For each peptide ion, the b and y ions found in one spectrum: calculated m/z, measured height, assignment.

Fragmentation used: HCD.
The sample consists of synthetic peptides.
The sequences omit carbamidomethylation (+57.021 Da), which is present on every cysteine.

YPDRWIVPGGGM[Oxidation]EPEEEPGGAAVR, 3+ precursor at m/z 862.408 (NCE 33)
(175.119,22) [y1]
(314.182,11) [y7++]
(345.224,6) [y3]
(473.283,4) [y5]
(530.305,12) [y6]
(556.273,11) [y11++]
(627.357,100) [y7]
(756.400,24) [y8]
(885.442,25) [y9]
(1014.485,14) [y10]
(1111.538,94) [y11]
(1240.580,7) [y12]

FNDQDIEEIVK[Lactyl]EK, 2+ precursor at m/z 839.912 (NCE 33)
(147.113,14) [y1]
(262.119,34) [b2]
(276.155,17) [y2]
(377.146,35) [b3]
(476.271,83) [y3]
(505.204,5) [b4]
(575.340,51) [y4]
(620.231,12) [b5]
(688.424,24) [y5]
(733.315,2) [b6]
(817.467,25) [y6]
(862.358,2) [b7]
(946.509,100) [y7]
(991.400,2) [b8]
(1059.593,30) [y8]
(1104.484,1) [b9]
(1174.620,34) [y9]
(1302.679,10) [y10]
(1417.706,18) [y11]
(1531.749,2) [y12]

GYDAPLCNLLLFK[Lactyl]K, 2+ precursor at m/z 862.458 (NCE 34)
(147.113,26) [y1]
(221.092,30) [b2]
(336.119,100) [b3]
(347.229,34) [y2]
(407.156,15) [b4]
(494.297,26) [y3]
(607.381,22) [y4]
(720.465,15) [y5]

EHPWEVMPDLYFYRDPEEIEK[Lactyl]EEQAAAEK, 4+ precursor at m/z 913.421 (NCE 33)
(147.113,100) [y1]
(267.109,73) [b2]
(276.155,27) [y2]
(347.193,47) [y3]
(418.230,23) [y4]
(489.267,30) [y5]
(679.283,20) [b5]
(746.368,33) [y7]
(778.352,57) [b6]
(816.372,13) [b19+++]
(875.411,63) [y8]
(909.392,30) [b7]
(1075.527,43) [y9]
(1121.472,20) [b9]
(1204.569,28) [y10]

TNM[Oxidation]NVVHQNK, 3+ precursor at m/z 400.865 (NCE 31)
(131.081,2) [y2++]
(147.113,43) [y1]
(216.098,34) [b2]
(261.156,27) [y2]
(263.640,35) [y4++]
(313.174,16) [y5++]
(362.709,34) [y6++]
(363.133,6) [b3]
(389.214,27) [y3]
(406.690,6) [b7++]
(419.730,18) [y7++]
(477.176,7) [b4]
(493.248,69) [y8++]
(526.273,87) [y4]
(550.269,100) [y9++]
(576.245,19) [b5]
(625.342,55) [y5]
(724.410,30) [y6]

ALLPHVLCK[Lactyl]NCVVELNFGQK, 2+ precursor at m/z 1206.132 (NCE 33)
(147.113,41) [y1]
(185.128,59) [b2]
(332.193,94) [y3]
(479.261,71) [y4]
(532.324,61) [b5]
(593.304,99) [y5]
(631.393,100) [b6]
(706.388,81) [y6]
(744.477,35) [b7]
(835.431,31) [y7]
(934.499,40) [y8]

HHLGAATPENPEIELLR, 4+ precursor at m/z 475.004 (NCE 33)
(138.066,1) [b2++]
(175.119,37) [y1]
(223.119,6) [b4++]
(258.638,8) [b5++]
(275.125,34) [b2]
(288.203,10) [y2]
(294.156,8) [b6++]
(344.680,21) [b7++]
(388.209,6) [b3]
(393.206,7) [b8++]
(401.287,29) [y3]
(435.258,22) [y7++]
(445.231,9) [b4]
(457.728,8) [b9++]
(514.749,7) [b10++]
(516.268,28) [b5]
(530.330,66) [y4]
(587.305,33) [b6]
(587.316,33) [y16+++]
(643.414,100) [y5]
(684.339,1) [b13++]
(688.353,42) [b7]
(772.456,30) [y6]
(869.509,34) [y7]
(914.448,13) [b9]
(983.552,6) [y8]
(1028.491,6) [b10]
(1112.595,4) [y9]

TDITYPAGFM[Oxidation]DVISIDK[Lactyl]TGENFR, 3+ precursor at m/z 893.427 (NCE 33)
(175.119,15) [y1]
(217.082,28) [b2]
(322.187,10) [y2]
(330.166,20) [b3]
(362.175,1) [y6++]
(431.214,22) [b4]
(436.230,21) [y3]
(462.233,3) [y7++]
(565.273,9) [y4]
(594.277,9) [b5]
(622.294,57) [y5]
(723.342,66) [y6]
(762.367,1) [b7]
(783.394,4) [y13++]
(819.388,5) [b8]
(923.458,55) [y7]
(966.457,2) [b9]
(1038.485,83) [y8]
(1043.001,10) [y18++]
(1151.569,27) [y9]
(1228.519,2) [b11]
(1238.601,100) [y10]
(1327.588,4) [b12]
(1351.685,48) [y11]
(1440.672,2) [b13]
(1450.754,9) [y12]
(1565.781,7) [y13]
(1712.816,2) [y14]
(1916.906,1) [y16]